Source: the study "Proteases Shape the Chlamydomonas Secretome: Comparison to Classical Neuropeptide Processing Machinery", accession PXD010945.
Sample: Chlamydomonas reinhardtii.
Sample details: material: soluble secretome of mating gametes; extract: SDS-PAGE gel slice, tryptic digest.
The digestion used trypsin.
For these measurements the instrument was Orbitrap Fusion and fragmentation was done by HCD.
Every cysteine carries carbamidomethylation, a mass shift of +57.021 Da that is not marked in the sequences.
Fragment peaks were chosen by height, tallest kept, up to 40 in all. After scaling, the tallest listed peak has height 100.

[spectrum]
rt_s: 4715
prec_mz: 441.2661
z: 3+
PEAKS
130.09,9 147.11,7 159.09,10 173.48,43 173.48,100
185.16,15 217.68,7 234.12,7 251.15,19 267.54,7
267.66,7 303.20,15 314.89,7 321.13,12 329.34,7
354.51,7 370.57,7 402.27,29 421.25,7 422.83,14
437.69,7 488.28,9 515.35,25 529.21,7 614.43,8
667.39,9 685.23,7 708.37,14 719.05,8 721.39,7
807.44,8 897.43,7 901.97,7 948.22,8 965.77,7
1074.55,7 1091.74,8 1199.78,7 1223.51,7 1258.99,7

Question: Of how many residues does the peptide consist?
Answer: Residue count: 13.

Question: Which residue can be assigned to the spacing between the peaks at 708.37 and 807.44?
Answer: The peaks are 99.07 apart, matching valine (V) with residue mass 99.07.

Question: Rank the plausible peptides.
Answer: LHIGATDVIVGVK, 99%

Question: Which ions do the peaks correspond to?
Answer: {"130.09": "y1-NH3", "147.11": "y1", "251.15": "b2", "303.20": "y3", "402.27": "y4", "421.25": "b4", "515.35": "y5", "614.43": "y6", "708.37": "b7", "807.44": "b8"}

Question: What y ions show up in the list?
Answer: y1, y3, y4, y5 and y6.